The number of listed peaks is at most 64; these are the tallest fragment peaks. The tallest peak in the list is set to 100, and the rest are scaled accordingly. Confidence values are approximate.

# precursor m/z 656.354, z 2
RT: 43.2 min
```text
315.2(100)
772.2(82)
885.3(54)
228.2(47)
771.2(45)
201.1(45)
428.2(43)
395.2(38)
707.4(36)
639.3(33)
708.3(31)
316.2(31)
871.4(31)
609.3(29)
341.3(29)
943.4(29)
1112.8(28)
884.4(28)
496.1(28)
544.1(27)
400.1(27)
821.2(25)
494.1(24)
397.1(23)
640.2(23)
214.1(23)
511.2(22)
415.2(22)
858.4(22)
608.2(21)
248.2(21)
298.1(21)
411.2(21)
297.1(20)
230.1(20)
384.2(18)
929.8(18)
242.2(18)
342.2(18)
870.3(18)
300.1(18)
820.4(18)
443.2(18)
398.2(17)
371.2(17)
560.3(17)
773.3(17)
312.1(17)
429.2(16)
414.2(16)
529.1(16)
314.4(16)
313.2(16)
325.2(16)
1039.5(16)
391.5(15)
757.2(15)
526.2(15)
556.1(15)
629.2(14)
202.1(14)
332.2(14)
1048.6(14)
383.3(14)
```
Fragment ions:
  248.2 y2
  395.2 y3
  494.1 y4
  608.2 y5
  771.2 y6
  884.4 y7
  201.1 b2
  315.2 b3
  428.2 b4
  230.1 y2-18
  297.1 b3-18
  298.1 b3-17
  411.2 b4-17
  400.1 a4
  429.2 b4 isotope
Candidates:
- SLNLLYNVM[Oxidation]TK	99%
Mods: oxidation on M9
Formula: C58H98N14O18S
Theoretical neutral mass: 1310.6904 Da
Intensity explained: 30%
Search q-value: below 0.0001
Source protein: D-alanine aminotransferase (dat, O07597)
Location: 145-155
Taxon: Bacillus subtilis
Order not shown by the fragments: S1-L2, T10-K11

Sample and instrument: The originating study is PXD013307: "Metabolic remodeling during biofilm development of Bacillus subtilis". The sample originates from Bacillus subtilis subsp. subtilis NCIB 3610 = ATCC 6051 = DSM 10. Digestion was done with trypsin. The spectra were recorded with HCD fragmentation. Fragment tolerance: 0.5 m/z.